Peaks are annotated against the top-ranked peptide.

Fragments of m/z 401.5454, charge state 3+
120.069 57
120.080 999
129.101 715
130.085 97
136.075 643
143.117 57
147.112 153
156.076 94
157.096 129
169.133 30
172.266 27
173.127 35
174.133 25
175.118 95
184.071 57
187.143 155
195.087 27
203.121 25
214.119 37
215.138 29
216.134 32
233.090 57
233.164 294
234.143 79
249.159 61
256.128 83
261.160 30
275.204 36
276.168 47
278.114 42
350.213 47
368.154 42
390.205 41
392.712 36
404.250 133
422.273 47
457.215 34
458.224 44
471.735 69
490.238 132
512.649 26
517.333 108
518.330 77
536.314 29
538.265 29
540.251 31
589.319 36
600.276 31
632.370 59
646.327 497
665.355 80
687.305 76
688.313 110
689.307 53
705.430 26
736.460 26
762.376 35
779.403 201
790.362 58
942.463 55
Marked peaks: 147.112 y1 +K | 275.204 y2 +K | 422.273 y3 +F | 536.314 y4 +N | 665.355 y5 +E | 779.403 y6 +N | 390.205 y6^2 | 942.463 y7 +Y | 471.735 y7^2 | 261.160 b2 +FI | 538.265 b4 +YN | 129.101 y1-18 | 130.085 y1-17 | 762.376 y6-17 | 233.164 a2 | 276.168 int FK | 278.114 int YN | 120.080 immonium F | 136.075 immonium Y
Ranked matches:
* FIYNENFKK: 99%
Mods: none; Chemical formula: C58H83N13O15; Monoisotopic mass: 1201.6132 Da; Precursor mass error: +1.0 ppm; Bond coverage: 7 of 8; From protein: Nuclear exosome regulator NRDE2 (nrde-2, G5EG51); Location: 1069-1077; Protein's organism: Caenorhabditis elegans; Observed mass: 1201.614 Da; Order taken from the database: F1-I2

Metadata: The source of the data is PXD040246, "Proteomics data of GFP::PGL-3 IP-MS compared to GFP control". Organism: Caenorhabditis elegans. The digesting enzyme was trypsin. Fragment spectra were generated by HCD and measured on Orbitrap Exploris 480.